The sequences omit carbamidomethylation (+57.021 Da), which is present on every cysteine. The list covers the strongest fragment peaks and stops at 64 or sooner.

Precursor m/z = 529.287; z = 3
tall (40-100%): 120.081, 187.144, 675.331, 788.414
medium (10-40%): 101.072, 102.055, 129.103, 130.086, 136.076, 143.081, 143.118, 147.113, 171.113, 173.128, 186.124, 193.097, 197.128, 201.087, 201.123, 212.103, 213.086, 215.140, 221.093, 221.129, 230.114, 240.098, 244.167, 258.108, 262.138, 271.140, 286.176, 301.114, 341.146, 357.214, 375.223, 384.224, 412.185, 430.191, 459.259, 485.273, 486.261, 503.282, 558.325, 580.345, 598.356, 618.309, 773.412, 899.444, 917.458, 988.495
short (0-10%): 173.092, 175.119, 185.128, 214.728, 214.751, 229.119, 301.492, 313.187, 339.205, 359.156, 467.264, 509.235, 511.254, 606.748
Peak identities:
mz,ion
101.072,imm(Q)
102.055,imm(E)
129.103,y1-H2O+
130.086,y1-NH3+
143.081,internal-AA
143.118,internal-IG-CO
147.113,y1+
171.113,internal-IG
173.092,internal-AE-CO
185.128,internal-IA
187.144,a2+
197.128,b2-H2O+
201.087,internal-AE
201.123,internal-LD-CO
215.140,b2+
229.119,internal-LD
262.138,y2+
271.140,internal-AAQ
286.176,b3+
301.114,internal-GDQ
313.187,internal-AQL
339.205,b4-H2O+
357.214,b4+
375.223,y3+
384.224,internal-IAAQ
467.264,b5-H2O+
485.273,b5+
486.261,y4-NH3+
503.282,y4+
580.345,b6-H2O+
598.356,b6+
618.309,y5+
675.331,y6+
788.414,y7+
899.444,y8-H2O+
917.458,y8+
988.495,y9+
Candidate: TIAAQLAEIGDQLDK
ID confidence: 0.99
Monoisotopic mass: 1584.8359 Da | Intensity explained: 68% | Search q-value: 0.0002 | Source protein: BH3-interacting domain death agonist (BID, Q8JGM8) | Residues whose order the peaks leave open: T1-I2

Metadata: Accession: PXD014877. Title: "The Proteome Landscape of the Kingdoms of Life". Experimental condition: organism: Gallus gallus; fraction: high-pH fraction 7. Proteolytic enzyme: trypsin. Acquisition details: instrument Q Exactive, fragmentation HCD.